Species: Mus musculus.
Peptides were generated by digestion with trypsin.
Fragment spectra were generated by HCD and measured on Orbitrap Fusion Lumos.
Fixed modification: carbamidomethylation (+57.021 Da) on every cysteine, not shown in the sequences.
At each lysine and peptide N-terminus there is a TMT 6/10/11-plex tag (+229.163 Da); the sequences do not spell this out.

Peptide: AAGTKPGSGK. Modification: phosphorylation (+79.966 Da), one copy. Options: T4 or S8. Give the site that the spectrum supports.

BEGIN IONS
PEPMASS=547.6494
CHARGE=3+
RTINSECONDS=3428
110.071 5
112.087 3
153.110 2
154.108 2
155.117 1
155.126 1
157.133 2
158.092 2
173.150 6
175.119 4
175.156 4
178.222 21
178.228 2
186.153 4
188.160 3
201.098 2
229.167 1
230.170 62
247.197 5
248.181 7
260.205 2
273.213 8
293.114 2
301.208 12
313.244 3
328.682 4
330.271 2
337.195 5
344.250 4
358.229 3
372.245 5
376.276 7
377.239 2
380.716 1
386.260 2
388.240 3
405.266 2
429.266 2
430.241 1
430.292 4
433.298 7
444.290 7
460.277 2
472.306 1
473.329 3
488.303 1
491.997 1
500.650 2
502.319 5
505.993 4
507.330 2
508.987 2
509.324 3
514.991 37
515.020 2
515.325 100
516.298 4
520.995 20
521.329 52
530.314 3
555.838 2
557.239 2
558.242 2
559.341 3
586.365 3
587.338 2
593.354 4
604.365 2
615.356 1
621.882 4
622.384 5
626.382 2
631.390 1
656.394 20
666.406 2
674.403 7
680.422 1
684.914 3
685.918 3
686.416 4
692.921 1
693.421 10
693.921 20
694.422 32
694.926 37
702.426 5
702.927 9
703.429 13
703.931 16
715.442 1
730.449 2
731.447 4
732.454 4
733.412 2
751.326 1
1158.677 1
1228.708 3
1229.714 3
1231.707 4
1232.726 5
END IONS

S8 bears the modification, and the peptide is AAGTKPGS(ph)GK. Looking at b5++ at 444.290, b7++ at 521.329 and b4 at 530.314, the match is with S8, not with T4.

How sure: 99%
Fragment matches:
whole tag 230.170
a1 273.213
b1 301.208
a2 344.250
b2 372.245
y1 376.276
b3 429.266
y2 433.298
b5++ 444.290
y3-H3PO4 502.319
y6-H3PO4++ 507.330
parent-H3PO4+++ 514.991
b7++ 521.329
b4 530.314
b8-H3PO4++ 555.838
y4-H3PO4 559.341
y8-H3PO4++ 586.365
y9-H3PO4++ 621.882
y9-H3PO4++ iso1 622.384
y5-H3PO4 656.394